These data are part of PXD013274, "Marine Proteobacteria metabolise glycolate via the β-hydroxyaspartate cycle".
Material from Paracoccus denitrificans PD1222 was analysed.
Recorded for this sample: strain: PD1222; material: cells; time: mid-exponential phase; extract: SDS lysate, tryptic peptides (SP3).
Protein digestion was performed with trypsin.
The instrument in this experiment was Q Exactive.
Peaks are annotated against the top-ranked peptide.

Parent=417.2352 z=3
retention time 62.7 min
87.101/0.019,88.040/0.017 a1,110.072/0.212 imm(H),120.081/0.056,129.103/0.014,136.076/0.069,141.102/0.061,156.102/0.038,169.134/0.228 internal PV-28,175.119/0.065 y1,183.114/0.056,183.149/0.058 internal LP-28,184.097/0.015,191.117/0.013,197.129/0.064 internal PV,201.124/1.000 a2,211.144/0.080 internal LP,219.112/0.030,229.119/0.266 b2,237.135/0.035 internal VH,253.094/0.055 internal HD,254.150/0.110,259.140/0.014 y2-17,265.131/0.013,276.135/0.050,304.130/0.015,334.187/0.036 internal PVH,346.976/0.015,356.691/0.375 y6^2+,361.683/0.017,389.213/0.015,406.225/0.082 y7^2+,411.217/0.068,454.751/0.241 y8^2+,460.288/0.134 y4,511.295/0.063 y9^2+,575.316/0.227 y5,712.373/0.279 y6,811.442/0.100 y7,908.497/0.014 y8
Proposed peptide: DLLPVHDALTR [secure]
PTMs: none
Chemical formula: C55H92N16O17
Monoisotopic mass: 1248.6826 Da
Share of listed intensity explained: 84%
Bond coverage: 7 of 10
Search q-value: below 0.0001
Source protein: Protein GrpE (grpE, A1AXY1)
Species: Paracoccus denitrificans
Measured neutral mass: 1248.684 Da
Order taken from the database: D1-L2, A8-T10